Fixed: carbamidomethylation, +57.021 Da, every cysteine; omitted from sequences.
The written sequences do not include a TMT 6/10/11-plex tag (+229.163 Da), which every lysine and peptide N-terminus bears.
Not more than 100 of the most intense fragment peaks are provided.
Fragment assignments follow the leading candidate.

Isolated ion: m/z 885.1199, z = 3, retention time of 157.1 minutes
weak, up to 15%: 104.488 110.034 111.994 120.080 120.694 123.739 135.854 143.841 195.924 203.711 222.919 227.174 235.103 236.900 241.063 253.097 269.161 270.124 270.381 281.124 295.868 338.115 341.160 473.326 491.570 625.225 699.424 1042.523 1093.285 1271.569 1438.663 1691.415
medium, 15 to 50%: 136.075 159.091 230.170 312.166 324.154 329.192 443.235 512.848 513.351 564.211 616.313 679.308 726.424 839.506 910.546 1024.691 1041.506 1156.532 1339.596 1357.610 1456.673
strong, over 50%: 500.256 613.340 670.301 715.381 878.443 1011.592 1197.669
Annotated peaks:
| m/z | ion |
|---|---|
| 329.192 | y3 +PGR |
| 443.235 | y4 +N |
| 500.256 | y5 +G |
| 613.340 | y6 +L |
| 726.424 | y7 +L |
| 839.506 | y8 +L |
| 910.546 | y9 +A |
| 1011.592 | y10 +T |
| 1197.669 | y11 +W |
| 616.313 | b3 +QEE |
| 715.381 | b4 +V |
| 878.443 | b5 +Y |
| 1041.506 | b6 +Y |
| 1156.532 | b7 +D |
| 1357.610 | b9 +NS |
| 1456.673 | b10 +V |
| 312.166 | y3-NH3 |
| 1339.596 | b9-H2O |
| 1438.663 | b10-H2O |
| 227.174 | LL internal |
| 136.075 | immonium Y |
| 159.091 | immonium W |
| 230.170 | tag ion |
Best hit: QEEVYYDNSVWTALLLGNPGR 99%
Mods: only the fixed ones | Monoisotopic mass: 2652.3387 Da | Precursor error: -0.3 ppm | Cleavages seen: 15 of 20 | Organism: Felis catus

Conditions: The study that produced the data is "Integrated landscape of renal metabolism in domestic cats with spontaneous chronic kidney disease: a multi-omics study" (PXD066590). Derived from Felis catus. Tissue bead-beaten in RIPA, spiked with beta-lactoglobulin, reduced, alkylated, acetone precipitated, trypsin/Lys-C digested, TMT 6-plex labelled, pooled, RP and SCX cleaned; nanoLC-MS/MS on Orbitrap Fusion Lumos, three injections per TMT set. Digested with trypsin. The instrument used was Orbitrap Fusion Lumos.